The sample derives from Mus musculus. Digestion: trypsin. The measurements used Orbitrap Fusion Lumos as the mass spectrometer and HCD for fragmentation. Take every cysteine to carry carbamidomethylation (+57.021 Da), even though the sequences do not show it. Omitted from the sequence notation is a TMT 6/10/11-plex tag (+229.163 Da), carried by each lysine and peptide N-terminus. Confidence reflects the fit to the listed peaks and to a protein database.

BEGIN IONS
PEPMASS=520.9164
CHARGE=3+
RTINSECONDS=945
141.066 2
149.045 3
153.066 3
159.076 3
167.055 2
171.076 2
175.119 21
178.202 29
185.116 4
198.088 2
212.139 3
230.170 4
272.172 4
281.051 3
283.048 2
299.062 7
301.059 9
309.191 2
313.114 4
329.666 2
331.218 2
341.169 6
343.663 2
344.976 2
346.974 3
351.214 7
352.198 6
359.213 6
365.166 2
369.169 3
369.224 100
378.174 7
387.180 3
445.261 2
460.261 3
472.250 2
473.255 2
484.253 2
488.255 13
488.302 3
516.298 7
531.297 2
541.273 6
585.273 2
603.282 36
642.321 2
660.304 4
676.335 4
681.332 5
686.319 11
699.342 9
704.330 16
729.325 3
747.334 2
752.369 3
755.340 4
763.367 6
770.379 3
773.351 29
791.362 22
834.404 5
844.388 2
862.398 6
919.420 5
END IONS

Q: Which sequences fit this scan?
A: EEDTSAGTGDPPR
Probability correct: 99%

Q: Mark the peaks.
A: 141.066 SA-H2O internal, 159.076 SA internal, 175.119 y1, 185.116 y3^2+, 230.170 tag ion, 272.172 y2, 331.218 a1, 341.169 y7-H2O^2+, 351.214 y3-H2O, 352.198 y3-NH3, 359.213 b1, 369.224 y3, 460.261 a2, 484.253 y4, 488.255 b2, 541.273 y5, 585.273 b3-H2O, 603.282 b3, 642.321 y6, 676.335 a4, 681.332 y7-H2O, 686.319 b4-H2O, 699.342 y7, 704.330 b4, 752.369 y8-H2O, 763.367 a5, 770.379 y8, 773.351 b5-H2O, 791.362 b5, 834.404 a6, 844.388 b6-H2O, 862.398 b6, 919.420 b7

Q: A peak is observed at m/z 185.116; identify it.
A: That's y3^2+ at m/z 185.116, in other words the last 3 residues (PPR), charge 2+.

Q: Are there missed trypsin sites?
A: No missed sites.